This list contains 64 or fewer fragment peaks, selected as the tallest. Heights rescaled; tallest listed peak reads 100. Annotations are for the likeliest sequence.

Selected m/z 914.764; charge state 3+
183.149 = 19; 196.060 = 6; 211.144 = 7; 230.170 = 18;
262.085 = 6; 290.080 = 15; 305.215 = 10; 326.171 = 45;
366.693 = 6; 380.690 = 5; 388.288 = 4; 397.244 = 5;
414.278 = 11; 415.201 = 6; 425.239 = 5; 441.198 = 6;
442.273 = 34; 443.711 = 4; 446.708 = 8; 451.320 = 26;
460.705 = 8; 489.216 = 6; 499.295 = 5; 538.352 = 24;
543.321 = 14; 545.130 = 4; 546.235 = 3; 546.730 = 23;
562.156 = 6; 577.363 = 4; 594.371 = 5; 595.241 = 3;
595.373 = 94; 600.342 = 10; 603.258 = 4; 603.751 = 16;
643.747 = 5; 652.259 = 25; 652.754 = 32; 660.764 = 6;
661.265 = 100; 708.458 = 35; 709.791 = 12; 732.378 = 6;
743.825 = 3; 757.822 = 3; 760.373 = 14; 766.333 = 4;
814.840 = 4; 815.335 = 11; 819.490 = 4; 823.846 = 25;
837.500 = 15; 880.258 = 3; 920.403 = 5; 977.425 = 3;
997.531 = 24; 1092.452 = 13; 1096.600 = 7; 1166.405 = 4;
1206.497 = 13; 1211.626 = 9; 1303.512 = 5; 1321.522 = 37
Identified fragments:
m/z 661.265: b9^2
m/z 595.373: y3
m/z 326.171: internal DPI
m/z 1321.522: b9
m/z 708.458: y4
m/z 442.273: b1
m/z 652.754: b9-NH3^2
m/z 451.320: y1
m/z 652.259: b9-H2O^2
m/z 823.846: b12^2
m/z 538.352: y2
m/z 997.531: y6
m/z 546.730: b7^2
m/z 183.149: internal PI-CO
m/z 603.751: b8^2
m/z 290.080: internal C[Carbamidomethyl]E
m/z 837.500: y5
m/z 760.373: b4
m/z 543.321: b2
m/z 1092.452: b7
m/z 1206.497: b8
m/z 709.791: b10^2
m/z 414.278: a1
m/z 815.335: b12-NH3^2
m/z 305.215: intact tag
m/z 600.342: b3
m/z 1211.626: y8
m/z 460.705: b5^2
m/z 211.144: internal PI
m/z 1096.600: y7
m/z 732.378: a4
m/z 441.198: internal DPID
m/z 489.216: b6^2
m/z 262.085: internal C[Carbamidomethyl]E-CO
m/z 425.239: internal PIDV
m/z 380.690: b4^2
m/z 920.403: b5
m/z 1303.512: b9-H2O
m/z 819.490: y5-H2O
m/z 814.840: b12-H2O^2
m/z 577.363: y3-H2O
m/z 766.333: b11^2
m/z 977.425: b6
m/z 757.822: b11-NH3^2
m/z 595.241: b8-NH3^2
Putative IDs:
1. [TMTpro]-HTGC[Carbamidomethyl]C[Carbamidomethyl]GDNDPIDVC[Carbamidomethyl]EIGSK[TMTpro], 99%
Mods: a TMTpro tag on the N-terminus, carbamidomethylation on C4, carbamidomethylation on C5, carbamidomethylation on C14 and a TMTpro tag on K19
Chemical formula: C99[13C]14H182N28[15N]4O40S3
Calculated mass: 2741.2704 Da
Explained intensity: 88%
Cleavages seen: 18 of 18
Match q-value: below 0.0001
Protein match: Inorganic pyrophosphatase (PPA1, Q15181)
Precursor neutral mass: 2741.270 Da

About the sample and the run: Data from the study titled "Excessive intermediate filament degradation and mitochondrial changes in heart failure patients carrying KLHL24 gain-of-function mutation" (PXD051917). Sample from Homo sapiens. Enzyme used for proteolysis: trypsin. Note that the data were acquired on Orbitrap Exploris 480 with HCD fragmentation.